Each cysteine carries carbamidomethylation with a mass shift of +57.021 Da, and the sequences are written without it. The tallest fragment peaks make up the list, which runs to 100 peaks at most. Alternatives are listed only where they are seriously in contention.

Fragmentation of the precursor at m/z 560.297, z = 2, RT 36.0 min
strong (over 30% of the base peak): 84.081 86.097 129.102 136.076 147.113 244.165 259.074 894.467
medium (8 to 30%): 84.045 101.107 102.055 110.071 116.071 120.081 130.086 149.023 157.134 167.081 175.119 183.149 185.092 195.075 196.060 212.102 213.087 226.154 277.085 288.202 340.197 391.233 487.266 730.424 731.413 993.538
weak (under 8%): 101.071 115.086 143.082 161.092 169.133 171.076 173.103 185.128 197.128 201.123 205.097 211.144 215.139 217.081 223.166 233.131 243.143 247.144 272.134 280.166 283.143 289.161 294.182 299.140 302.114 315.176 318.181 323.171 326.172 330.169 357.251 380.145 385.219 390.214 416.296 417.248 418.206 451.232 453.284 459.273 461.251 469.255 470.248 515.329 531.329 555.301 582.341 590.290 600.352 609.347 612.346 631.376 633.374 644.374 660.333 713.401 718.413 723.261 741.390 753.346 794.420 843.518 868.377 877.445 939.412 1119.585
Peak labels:
147.11  y1
244.17  y2
391.23  y3
633.37  y5
730.42  y6
277.09  b2
129.10  y1-H2O
130.09  y1-NH3
226.15  y2-H2O
713.40  y6-NH3
487.27  y8-NH3++
213.09  b2-CH4SO
259.07  b2-H2O
326.17  b3-CH4SO
102.06  a1
1119.59  prec
340.20  internal PNK
390.21  internal NKF
453.28  internal LPNK
84.05  immonium E-H2O
84.08  immonium K-NH3
86.10  immonium L/I
101.11  immonium K
120.08  immonium F
What it could be:
- EM(ox)LPNKFPK - 0.99
Formula: C51H82N12O14S
Calculated mass: 1118.5794 Da
Intensity explained: 56%
Bond coverage: 6 of 8
Measured neutral mass: 1118.579 Da

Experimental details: The biological material was derived from Schistosoma mansoni. Recorded for this sample: material: male posterior third (back end); time: adult, 45 days after mouse infection; sex: male. The digest was prepared with trypsin.